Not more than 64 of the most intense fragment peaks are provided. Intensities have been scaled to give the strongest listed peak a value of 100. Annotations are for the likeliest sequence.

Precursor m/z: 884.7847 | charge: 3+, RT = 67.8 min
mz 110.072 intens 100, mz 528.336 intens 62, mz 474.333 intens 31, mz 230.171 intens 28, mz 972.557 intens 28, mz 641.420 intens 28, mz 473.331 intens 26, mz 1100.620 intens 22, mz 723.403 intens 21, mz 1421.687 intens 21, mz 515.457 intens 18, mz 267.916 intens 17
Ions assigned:
- 1421.687: y(12)
- 528.336: b(3)
- 641.420: b(4)
- 972.557: b(7)
- 1100.620: b(8)
- 110.072: H immonium
- 230.171: intact tag
Candidates:
* [TMT6plex]-IGQITTEQMHTFVQNNFTSAR (0.90)
Mods: a TMT 6/10/11-plex tag on the N-terminus
Error: -0.2 ppm
Matched intensity: 72%
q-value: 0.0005
Protein match: Cytochrome b-c1 complex subunit 2, mitochondrial (uqcrc2b, Q6IQ59)
Organism: Danio rerio

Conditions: The sample was prepared from Danio rerio. Sample conditions: material: testis; time: 21 days exposure. Enzyme: trypsin. The instrument was Q Exactive.